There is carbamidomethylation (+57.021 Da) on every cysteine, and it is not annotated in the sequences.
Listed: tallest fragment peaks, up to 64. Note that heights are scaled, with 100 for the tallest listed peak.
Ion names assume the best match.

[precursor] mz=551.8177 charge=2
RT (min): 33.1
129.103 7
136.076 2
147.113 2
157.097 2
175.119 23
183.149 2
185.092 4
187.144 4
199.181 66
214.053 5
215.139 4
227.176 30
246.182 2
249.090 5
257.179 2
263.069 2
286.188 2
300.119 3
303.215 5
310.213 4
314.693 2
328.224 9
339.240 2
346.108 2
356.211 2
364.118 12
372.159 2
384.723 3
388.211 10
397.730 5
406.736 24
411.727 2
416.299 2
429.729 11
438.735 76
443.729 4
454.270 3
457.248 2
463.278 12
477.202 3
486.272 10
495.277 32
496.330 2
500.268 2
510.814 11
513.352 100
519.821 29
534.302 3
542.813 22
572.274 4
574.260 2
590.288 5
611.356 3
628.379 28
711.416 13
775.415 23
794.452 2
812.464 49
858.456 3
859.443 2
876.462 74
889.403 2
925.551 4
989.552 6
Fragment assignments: y4 at 513.352 | y7²⁺ at 438.735 | y7 at 876.462 | a2 at 199.181 | y7-CH4SO at 812.464 | y8²⁺ at 495.277 | b2 at 227.176 | p-CH4SO²⁺ at 519.821 | y5 at 628.379 | y7-CH4SO²⁺ at 406.736 | y6 at 775.415 | y1 at 175.119 | p-H2O²⁺ at 542.813 | y6-CH4SO at 711.416 | TM(+15.99)D internal at 364.118 | y8-CH4SO²⁺ at 463.278 | y7-H2O²⁺ at 429.729 | y8-H2O²⁺ at 486.272 | y6²⁺ at 388.211 | b3 at 328.224 | y8 at 989.552 | TM(+15.99) internal at 249.090 | y2 at 303.215 | b5 at 590.288 | y8-CH4SO at 925.551 | b5-H2O at 572.274 | b3-H2O at 310.213 | LT internal at 215.139 | LT-CO internal at 187.144 | DPIK internal at 454.270 | y7-H2O at 858.456 | LTM(+15.99)D internal at 477.202 | y5-NH3 at 611.356 | y7-NH3 at 859.443 | y6-CH4SO²⁺ at 356.211 | y4-NH3 at 496.330 | TM(+15.99)D-H2O internal at 346.108 | y4²⁺ at 257.179 | y2-NH3 at 286.188 | b4-H2O at 457.248 | y3 at 416.299 | PIK internal at 339.240 | M(+15.99)D internal at 263.069 | y5²⁺ at 314.693
Possible sequences: {"LLTM(+15.99)DPIKR": "99%"}
PTMs: oxidation on M4 | Monoisotopic mass: 1101.6216 Da | Precursor mass error: -0.7 ppm | Matched intensity: 92% | Source protein: Cyclin-dependent kinase 8 (CDK8, P49336) | Protein positions: 315-323 | Species: Homo sapiens | Precursor neutral mass: 1101.621 Da | Residues the ladder does not order: none

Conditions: The sample under study is from Homo sapiens. Enzyme used for proteolysis: trypsin. The fragments were produced by HCD.